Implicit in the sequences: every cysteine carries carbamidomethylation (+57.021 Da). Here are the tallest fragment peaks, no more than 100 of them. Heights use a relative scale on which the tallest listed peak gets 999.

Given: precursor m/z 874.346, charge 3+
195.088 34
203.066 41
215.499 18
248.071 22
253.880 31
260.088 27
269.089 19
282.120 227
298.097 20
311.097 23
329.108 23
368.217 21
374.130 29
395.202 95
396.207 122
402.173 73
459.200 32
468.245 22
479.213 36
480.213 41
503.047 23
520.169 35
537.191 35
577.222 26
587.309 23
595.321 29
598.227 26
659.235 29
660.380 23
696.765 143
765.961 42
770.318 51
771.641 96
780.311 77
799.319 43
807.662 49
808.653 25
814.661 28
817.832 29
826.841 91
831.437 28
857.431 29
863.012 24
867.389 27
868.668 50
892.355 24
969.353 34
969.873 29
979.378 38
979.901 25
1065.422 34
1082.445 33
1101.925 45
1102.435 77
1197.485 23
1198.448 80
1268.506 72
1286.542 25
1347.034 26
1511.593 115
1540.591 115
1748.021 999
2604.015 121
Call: SDGNYKDSGNCHGFIMCSNGHTY
Estimated probability: 99%
Chemical formula: C107H153N33O39S3; Calculated monoisotopic mass: 2620.0166 Da; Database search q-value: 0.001; Peptide ends: one end was not made by the enzyme
Fragment annotation: 696.765 b(13)²⁺, 826.841 b(15)²⁺, 1198.448 b(11), 780.311 b(7), 402.173 y(3)-H2O, 1268.506 y(11)-H2O, 868.668 p-NH3³⁺, 203.066 b(2), 537.191 b(5), 520.169 b(5)-NH3, 1065.422 y(9)-NH3, 969.353 y(8), 1082.445 y(9), 459.200 y(4)-H2O, 969.873 y(17)-H2O²⁺, 817.832 b(15)-H2O²⁺, 374.130 b(4), 260.088 b(3), 1286.542 y(11), 892.355 b(16)²⁺

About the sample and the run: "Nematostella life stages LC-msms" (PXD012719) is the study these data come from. The sample was obtained from Nematostella vectensis. Enzyme used for proteolysis: trypsin. Run on Q Exactive. The software merged each recognised isotope cluster into one peak at charge 1.